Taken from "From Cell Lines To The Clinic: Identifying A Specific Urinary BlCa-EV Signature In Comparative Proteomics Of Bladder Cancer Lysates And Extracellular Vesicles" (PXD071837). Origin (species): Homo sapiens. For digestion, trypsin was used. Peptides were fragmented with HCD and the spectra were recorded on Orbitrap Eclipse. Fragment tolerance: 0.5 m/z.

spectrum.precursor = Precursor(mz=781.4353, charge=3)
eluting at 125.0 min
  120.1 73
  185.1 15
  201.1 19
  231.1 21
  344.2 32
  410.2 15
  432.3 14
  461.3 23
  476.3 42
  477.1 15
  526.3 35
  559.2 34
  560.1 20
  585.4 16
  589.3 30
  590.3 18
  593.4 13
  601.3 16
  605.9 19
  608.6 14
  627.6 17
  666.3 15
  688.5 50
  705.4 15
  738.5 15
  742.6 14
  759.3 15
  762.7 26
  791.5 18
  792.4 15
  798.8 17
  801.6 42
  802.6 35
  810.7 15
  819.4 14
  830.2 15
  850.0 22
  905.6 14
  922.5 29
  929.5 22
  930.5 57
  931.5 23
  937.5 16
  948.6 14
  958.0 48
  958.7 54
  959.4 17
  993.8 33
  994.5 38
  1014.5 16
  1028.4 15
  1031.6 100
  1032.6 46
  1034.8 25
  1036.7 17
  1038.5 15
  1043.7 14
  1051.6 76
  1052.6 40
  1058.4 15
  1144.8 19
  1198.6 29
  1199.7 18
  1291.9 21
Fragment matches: 1031.6 (y9) | 1051.6 (b10) | 120.1 (imm(F)) | 930.5 (y8) | 688.5 (y6) | 1032.6 (y9 M+1) | 476.3 (y4) | 801.6 (y7) | 1052.6 (b10 M+1) | 526.3 (b10²⁺) | 589.3 (y5) | 1198.6 (b11) | 922.5 (b9) | 931.5 (y8 M+1) | 1144.8 (y10) | 791.5 (b8-H2O) | 1199.7 (b11 M+1) | 477.1 (y4 M+1) | 705.4 (b7-NH3) | 905.6 (b9-NH3)
Putative peptide: NPPVNSLSLEFLTELVISLEK
Confidence: 99%
Mods: none | Formula: C107H176N24O34 | Calculated monoisotopic mass: 2341.2781 Da | Explained intensity: 46% | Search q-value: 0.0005 | Order not fixed by the main ion series: N1-L9, S18-K21